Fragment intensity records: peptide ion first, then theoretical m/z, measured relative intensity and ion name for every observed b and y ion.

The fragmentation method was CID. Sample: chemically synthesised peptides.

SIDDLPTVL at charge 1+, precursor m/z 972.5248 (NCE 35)
316.150 , 0.006 <b3>
332.218 , 0.002 <y3>
429.271 , 0.567 <y4>
431.177 , 0.010 <b4>
542.355 , 0.029 <y5>
544.261 , 0.062 <b5>
641.314 , 0.046 <b6>
657.382 , 0.011 <y6>
742.362 , 0.044 <b7>
772.409 , 0.013 <y7>
841.430 , 1.000 <b8>
885.493 , 0.001 <y8>

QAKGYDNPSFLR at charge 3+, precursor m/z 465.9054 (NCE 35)
175.119 , 0.030 <y1>
193.113 , 0.005 <b4²⁺>
200.103 , 0.010 <b2>
218.139 , 0.006 <y3²⁺>
288.203 , 0.051 <y2>
310.182 , 1.000 <y5²⁺>
328.198 , 0.003 <b3>
332.158 , 0.019 <b6²⁺>
367.203 , 0.115 <y6²⁺>
389.180 , 0.139 <b7²⁺>
424.717 , 0.012 <y7²⁺>
435.271 , 0.286 <y3>
437.706 , 0.099 <b8²⁺>
481.222 , 0.101 <b9²⁺>
506.248 , 0.004 <y8²⁺>
522.303 , 0.238 <y4>
534.759 , 0.006 <y9²⁺>
548.283 , 0.022 <b5>
554.757 , 0.009 <b10²⁺>
598.807 , 0.059 <y10²⁺>
611.299 , 0.011 <b11²⁺>
619.356 , 0.579 <y5>
634.325 , 0.035 <y11²⁺>
663.310 , 0.054 <b6>
733.399 , 0.062 <y6>
777.353 , 0.165 <b7>
848.426 , 0.003 <y7>
874.405 , 0.004 <b8>
961.437 , 0.001 <b9>
1108.506 , 0.001 <b10>

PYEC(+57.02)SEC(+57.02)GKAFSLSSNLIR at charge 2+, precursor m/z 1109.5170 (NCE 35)
390.166 , 0.130 <b3>
401.287 , 0.040 <y3>
515.330 , 0.081 <y4>
550.197 , 0.131 <b4>
554.311 , 0.012 <y10²⁺>
556.213 , 0.012 <b9²⁺>
602.362 , 0.221 <y5>
618.359 , 0.008 <y11²⁺>
637.229 , 0.047 <b5>
646.870 , 0.004 <y12²⁺>
665.266 , 0.007 <b11²⁺>
689.394 , 0.571 <y6>
708.782 , 0.015 <b12²⁺>
726.885 , 0.054 <y13²⁺>
765.324 , 0.025 <b13²⁺>
766.271 , 0.114 <b6>
791.406 , 0.023 <y14²⁺>
802.478 , 0.346 <y7>
834.922 , 0.041 <y15²⁺>
852.356 , 0.036 <b15²⁺>
889.510 , 0.964 <y8>
909.377 , 0.031 <b16²⁺>
914.938 , 0.594 <y16²⁺>
926.302 , 0.118 <b7>
983.323 , 0.025 <b8>
1022.461 , 0.016 <b18²⁺>
1036.579 , 1.000 <y9>
1060.991 , 0.317 <y18²⁺>
1107.616 , 0.004 <y10>
1111.418 , 0.015 <b9>
1182.455 , 0.282 <b10>
1235.711 , 0.173 <y11>
1292.732 , 0.543 <y12>
1329.524 , 0.352 <b11>
1416.556 , 0.112 <b12>
1452.763 , 0.521 <y13>
1529.640 , 0.175 <b13>
1581.805 , 0.141 <y14>
1616.672 , 0.064 <b14>
1668.837 , 0.151 <y15>
1703.704 , 0.022 <b15>
1817.747 , 0.026 <b16>
1828.868 , 0.047 <y16>
1930.831 , 0.021 <b17>
1957.911 , 0.014 <y17>

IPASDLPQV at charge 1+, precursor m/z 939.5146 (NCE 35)
282.181 , 0.008 <b3>
343.198 , 0.270 <y3>
369.213 , 0.019 <b4>
456.282 , 0.228 <y4>
484.240 , 0.560 <b5>
571.309 , 0.008 <y5>
597.324 , 1.000 <b6>
658.341 , 0.024 <y6>
694.377 , 0.039 <b7>
729.378 , 0.016 <y7>
822.436 , 0.233 <b8>
826.430 , 0.152 <y8>